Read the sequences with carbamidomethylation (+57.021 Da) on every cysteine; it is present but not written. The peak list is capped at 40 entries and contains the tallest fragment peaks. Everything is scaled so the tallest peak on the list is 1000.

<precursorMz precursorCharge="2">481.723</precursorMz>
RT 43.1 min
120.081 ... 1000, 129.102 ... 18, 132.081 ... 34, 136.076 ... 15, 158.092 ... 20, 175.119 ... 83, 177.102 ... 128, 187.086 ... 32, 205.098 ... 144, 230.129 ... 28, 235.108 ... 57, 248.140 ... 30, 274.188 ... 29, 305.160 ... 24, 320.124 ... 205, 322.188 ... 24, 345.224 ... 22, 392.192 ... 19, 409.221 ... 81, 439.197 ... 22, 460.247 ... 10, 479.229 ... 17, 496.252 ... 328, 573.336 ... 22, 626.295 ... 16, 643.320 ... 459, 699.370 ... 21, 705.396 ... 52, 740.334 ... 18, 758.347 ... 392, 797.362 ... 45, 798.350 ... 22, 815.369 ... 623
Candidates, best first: {"FGDFSSFR": "secure, 99%"}
Modified residues: none
Elemental formula: C45H59N11O13
Calculated mass: 961.4294 Da
Explained intensity: 92%
What each peak is: 120.081: imm F; 158.092: y1-NH3; 175.119: y1; 177.102: a2; 187.086: b2-H2O; 205.098: b2; 235.108: int FS; 305.160: y2-NH3; 320.124: b3; 322.188: y2; 392.192: y3-NH3; 409.221: y3; 479.229: y4-NH3; 496.252: y4; 626.295: y5-NH3; 643.320: y5; 740.334: y6-H2O; 758.347: y6; 797.362: y7-H2O; 798.350: y7-NH3; 815.369: y7

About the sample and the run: Species: Homo sapiens. Tandem mass spectra were obtained by HCD.